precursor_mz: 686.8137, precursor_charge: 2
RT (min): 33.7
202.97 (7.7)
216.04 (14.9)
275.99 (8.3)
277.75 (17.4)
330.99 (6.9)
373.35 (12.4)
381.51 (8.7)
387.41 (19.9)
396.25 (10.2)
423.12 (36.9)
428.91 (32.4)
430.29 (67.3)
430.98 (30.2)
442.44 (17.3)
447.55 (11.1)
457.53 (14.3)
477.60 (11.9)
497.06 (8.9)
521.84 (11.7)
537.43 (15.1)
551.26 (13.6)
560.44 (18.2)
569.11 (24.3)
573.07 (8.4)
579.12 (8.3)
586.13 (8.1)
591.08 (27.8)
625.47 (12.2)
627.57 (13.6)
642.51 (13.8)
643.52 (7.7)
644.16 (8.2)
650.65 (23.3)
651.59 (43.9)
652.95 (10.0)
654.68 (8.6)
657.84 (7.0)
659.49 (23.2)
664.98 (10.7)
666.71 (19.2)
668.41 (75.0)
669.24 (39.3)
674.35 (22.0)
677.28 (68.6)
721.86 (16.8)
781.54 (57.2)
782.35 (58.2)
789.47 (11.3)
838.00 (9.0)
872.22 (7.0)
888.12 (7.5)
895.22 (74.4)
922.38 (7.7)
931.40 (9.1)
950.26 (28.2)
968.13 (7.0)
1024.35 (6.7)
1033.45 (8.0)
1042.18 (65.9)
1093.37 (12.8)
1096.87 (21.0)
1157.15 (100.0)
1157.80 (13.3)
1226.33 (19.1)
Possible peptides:
1. SQDFLMEVM[Oxidation]EK	0.99
PTMs: oxidation on M9; Matched intensity: 34%; Bond coverage: 7 of 10; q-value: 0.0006; Source protein: Cof subfamily protein (Haloacid dehalogenase superfamily)/HAD superfamily hydrolase (TIGR01484 family) (C8U37_102174, A0A2T5IQH3); Protein positions: 189-199; Protein's organism: Trichococcus patagoniensis; Measured neutral mass: 1371.613 Da; Stretches of unproven order: S1-Q2, M6-V8
Peak labels: b2 at 216.04, y2 at 275.99, b3 at 330.99, y3 at 423.12, y8^2 or y4 at 521.84, b5-18 at 573.07, y9^2 at 579.12, b5 at 591.08, y6 at 782.35, y7 at 895.22, a8 at 922.38, b8 at 950.26, y8-18 at 1024.35, y8 at 1042.18, y9 at 1157.15, b10 at 1226.33

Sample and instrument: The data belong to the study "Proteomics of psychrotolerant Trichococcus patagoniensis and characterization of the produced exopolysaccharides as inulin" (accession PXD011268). The analysed material came from Trichococcus patagoniensis. Experimental condition: strain: DSM 18806T; material: cells; treatment: growth at 30 °C; extract: French press lysate, in-gel tryptic digest; fraction: gel slice c. The proteins underwent trypsin digestion. The instrument was LTQ Orbitrap, and the fragmentation method was CID. Low-resolution MS/MS; allow 0.5 m/z on fragment masses.